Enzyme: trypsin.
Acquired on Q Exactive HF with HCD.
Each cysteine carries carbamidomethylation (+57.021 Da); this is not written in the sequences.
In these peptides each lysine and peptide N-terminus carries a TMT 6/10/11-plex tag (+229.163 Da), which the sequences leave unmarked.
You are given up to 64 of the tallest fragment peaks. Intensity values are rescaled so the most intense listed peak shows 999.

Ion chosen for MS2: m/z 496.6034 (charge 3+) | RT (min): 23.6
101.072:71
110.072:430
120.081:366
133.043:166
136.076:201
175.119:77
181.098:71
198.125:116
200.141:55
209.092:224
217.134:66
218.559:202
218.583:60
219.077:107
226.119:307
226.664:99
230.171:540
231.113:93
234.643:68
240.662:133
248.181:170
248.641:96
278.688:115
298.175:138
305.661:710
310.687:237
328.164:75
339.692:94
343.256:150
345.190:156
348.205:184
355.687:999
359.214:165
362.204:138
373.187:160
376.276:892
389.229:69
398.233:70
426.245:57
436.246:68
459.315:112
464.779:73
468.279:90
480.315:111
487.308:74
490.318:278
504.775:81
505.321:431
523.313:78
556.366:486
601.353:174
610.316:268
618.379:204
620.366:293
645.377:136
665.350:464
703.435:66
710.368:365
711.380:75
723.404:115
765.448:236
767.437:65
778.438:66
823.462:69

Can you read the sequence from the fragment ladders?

At charge 3+, a precursor m/z of 496.6034 gives a neutral mass of 1486.788 Da.

Starting from water plus a proton (19.018), the y series reads from the C-terminus:
y1 376.276: +357.258 = K(+229.16)
y2 505.321: +129.045 = E
y3 665.350: +160.029 = C(+57.02)
y4 778.438: +113.088 = L/I
Delta (MH+ - last y): 709.36 = an unassigned stretch

Stepping through the b ions from the N-terminus, beginning from a proton (1.007):
b1 343.256: +342.249 = L/I with the terminal +229.16
b2 480.315: +137.059 = H
b4 710.368: +230.053 = tentatively D + D
b5 823.462: +113.094 = L/I
MH+ - H2O - last b ion: 646.32 = an unassigned stretch

Together the steps give LH<230.053>LCEK, with each open stretch written as its mass. Any L could be I.

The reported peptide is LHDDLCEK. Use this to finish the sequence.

230.053 Da is DD, whose residues add up to 230.054.
Calculated mass 1486.786 Da; observed 1486.788 Da.

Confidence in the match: 0.99
Identified fragments:
b4++ 355.687
y1 376.276
tag ion 230.171
y3 665.350
y2 505.321
immonium H 110.072
b4 710.368
immonium C(cam) 133.043
b1 343.256
b3++ 298.175
b2++ 240.662
b2 480.315
y2-H2O 487.308
b5 823.462
y4 778.438
Looks chimeric with: EHNIFQNK/3 at m/z 496.62, with y2 490.318, b3 610.316, y3 618.379, b4 723.404, y4 765.448